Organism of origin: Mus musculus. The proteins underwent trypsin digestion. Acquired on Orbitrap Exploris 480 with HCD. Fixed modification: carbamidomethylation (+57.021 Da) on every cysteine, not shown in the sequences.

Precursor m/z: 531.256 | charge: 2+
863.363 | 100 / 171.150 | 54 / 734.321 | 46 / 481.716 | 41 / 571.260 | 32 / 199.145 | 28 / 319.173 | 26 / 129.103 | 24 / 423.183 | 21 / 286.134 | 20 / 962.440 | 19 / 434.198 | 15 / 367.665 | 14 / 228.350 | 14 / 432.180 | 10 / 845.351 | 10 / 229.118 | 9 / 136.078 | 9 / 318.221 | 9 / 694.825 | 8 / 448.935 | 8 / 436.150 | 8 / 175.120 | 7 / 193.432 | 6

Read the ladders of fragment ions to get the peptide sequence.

The precursor, m/z 531.256 with charge state 2+, has neutral mass 1060.497 Da.

The y series goes from the C-terminus, and its starting value is water plus a proton (19.018):
y1 175.120: +156.102 = R
y3 319.173: +144.053 = perhaps G + S (order unknown)
y4 434.198: +115.025 = D
y5 571.260: +137.062 = H
y6 734.321: +163.061 = Y
y7 863.363: +129.042 = E
y8 962.440: +99.077 = V
From the final y ion to the full peptide (MH+): 99.06 = V

So far the sequence reads VVEYHD(144.053 Da)R, with masses in place of the unread parts.

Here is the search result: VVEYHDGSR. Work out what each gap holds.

144.053 = GS (calculated 144.053)
Peptide mass: 1060.494 Da (calculated).

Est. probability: 99%
Fragment ions: 863.363: y7; 171.150: a2; 734.321: y6; 481.716: y8++; 571.260: y5; 199.145: b2; 319.173: y3; 423.183: y7-H2O++; 286.134: y5++; 962.440: y8; 434.198: y4; 367.665: y6++; 432.180: y7++; 845.351: y7-H2O; 229.118: internal-VE; 136.078: imm. Y; 175.120: y1